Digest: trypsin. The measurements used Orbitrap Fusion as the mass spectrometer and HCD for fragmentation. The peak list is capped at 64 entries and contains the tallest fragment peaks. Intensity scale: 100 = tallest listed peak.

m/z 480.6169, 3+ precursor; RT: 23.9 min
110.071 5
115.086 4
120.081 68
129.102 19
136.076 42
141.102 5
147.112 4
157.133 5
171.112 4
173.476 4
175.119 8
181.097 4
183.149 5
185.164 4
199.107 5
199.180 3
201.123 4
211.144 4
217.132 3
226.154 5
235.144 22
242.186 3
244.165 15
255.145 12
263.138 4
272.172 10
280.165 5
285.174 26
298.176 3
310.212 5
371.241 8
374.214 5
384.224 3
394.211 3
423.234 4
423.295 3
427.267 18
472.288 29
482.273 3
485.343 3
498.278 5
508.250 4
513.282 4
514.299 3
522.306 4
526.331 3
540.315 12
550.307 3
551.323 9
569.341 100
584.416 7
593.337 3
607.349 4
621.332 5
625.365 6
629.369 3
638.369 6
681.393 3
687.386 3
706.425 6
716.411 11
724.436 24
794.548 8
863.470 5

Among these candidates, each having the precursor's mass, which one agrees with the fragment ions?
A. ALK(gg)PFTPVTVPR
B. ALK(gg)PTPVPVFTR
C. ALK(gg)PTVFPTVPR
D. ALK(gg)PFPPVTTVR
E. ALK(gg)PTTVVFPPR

Answer: C
Number of matched b and y ions: 5 for A, 5 for B, 10 for C, 2 for D and 4 for E.

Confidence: 99%
Fragment annotation: 120.081 = Imm-F | 157.133 = a2 | 171.112 = int(PT-CO) | 175.119 = y1 | 181.097 = int(PT-H2O) | 199.107 = int(PT) | 201.123 = int(TV) | 255.145 = y2-NH3 | 272.172 = y2 | 280.165 = int(PTV-H2O) | 285.174 = y5(2+) | 298.176 = int(PTV) | 371.241 = y3 | 427.267 = b3 | 472.288 = y4 | 540.315 = int(K(gg)PTV) | 569.341 = y5 | 625.365 = b5 | 706.425 = b6-H2O | 716.411 = y6 | 724.436 = b6